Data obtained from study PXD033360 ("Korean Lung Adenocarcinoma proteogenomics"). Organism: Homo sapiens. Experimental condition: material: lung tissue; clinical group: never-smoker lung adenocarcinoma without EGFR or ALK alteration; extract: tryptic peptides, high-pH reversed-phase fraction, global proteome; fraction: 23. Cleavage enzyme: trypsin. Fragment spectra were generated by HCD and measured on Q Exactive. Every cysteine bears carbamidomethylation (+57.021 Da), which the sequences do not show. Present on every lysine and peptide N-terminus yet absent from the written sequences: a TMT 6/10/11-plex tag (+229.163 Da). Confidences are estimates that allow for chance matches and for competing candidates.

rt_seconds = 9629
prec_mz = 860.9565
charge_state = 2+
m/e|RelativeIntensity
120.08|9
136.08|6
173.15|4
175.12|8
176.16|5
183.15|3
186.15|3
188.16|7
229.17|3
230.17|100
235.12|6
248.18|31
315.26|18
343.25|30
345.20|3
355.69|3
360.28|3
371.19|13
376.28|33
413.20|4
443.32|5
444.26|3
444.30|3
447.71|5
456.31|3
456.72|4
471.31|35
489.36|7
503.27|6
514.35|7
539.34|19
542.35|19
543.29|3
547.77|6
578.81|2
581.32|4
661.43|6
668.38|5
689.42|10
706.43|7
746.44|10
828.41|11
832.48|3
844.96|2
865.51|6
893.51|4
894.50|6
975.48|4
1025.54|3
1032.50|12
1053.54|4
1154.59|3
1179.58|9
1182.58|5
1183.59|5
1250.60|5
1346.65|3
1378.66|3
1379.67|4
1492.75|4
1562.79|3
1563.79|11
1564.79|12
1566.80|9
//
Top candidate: LQAFGFCEYK
Match probability: 0.99
Alternative assignments: nothing close
Elemental formula: C75[13C]8H123N15[15N]2O20S; Theoretical neutral mass: 1719.9060 Da; Mass error: -4.4 ppm; Share of listed intensity explained: 66%; Cleavages seen: 9 of 9; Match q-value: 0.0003; Stretches of unproven order: none
Labelled peaks: immonium F = 120.08, immonium Y = 136.08, tag ion = 230.17, a1 = 315.26, b1 = 343.25, y1 = 376.28, a2 = 443.32, b2 = 471.31, a3 = 514.35, y2 = 539.34, b3 = 542.35, a4 = 661.43, y3 = 668.38, b4 = 689.42, b5 = 746.44, y4 = 828.41, a6 = 865.51, b6 = 893.51, y5 = 975.48, a7 = 1025.54, y6 = 1032.50, b7 = 1053.54, a8 = 1154.59, y7 = 1179.58, b8 = 1182.58, b8 iso1 = 1183.59, y8 = 1250.60, y9 = 1378.66, y9 iso1 = 1379.67